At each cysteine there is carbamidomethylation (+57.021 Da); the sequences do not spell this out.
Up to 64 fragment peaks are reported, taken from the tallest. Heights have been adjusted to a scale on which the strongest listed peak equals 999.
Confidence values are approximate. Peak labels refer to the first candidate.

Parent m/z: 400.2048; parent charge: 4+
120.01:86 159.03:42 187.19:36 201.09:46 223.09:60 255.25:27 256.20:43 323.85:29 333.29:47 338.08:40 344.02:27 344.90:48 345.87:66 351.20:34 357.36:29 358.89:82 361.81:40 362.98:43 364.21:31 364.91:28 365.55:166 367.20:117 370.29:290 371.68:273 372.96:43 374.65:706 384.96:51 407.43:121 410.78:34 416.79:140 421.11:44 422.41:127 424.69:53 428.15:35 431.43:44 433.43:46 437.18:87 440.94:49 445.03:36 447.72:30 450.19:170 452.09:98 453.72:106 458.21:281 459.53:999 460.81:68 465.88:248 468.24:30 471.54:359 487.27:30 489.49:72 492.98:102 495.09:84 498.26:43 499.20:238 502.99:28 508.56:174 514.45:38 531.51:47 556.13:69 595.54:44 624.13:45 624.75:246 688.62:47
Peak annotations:
| m/z | ion |
|---|---|
| 223.09 | y2 +FG |
| 351.20 | y3 +Q |
| 367.20 | y9+++ |
| 495.09 | y13+++ |
| 187.19 | b2 +DA |
| 499.20 | b9++ |
| 624.75 | b11++ +IH |
| 416.79 | b11+++ |
| 459.53 | b12+++ +Q |
| 508.56 | b13+++ +F |
| 159.03 | a2 |
| 471.54 | y12+++ or y8++ |
| 120.01 | Imm-F |
Proposed peptides: {"DANAKRGFHIHQFG": 0.99}
Mods: none
Elemental formula: C71H104N24O19
Monoisotopic mass: 1596.7910 Da
Precursor mass error: -0.5 ppm
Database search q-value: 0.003
Organism: Schizosaccharomyces pombe

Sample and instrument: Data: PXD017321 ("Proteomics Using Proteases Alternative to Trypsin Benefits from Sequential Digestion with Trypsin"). The biological material was derived from Schizosaccharomyces pombe OY26. Acquired on LTQ Orbitrap Elite with CID. Fragment tolerance: 0.5 m/z.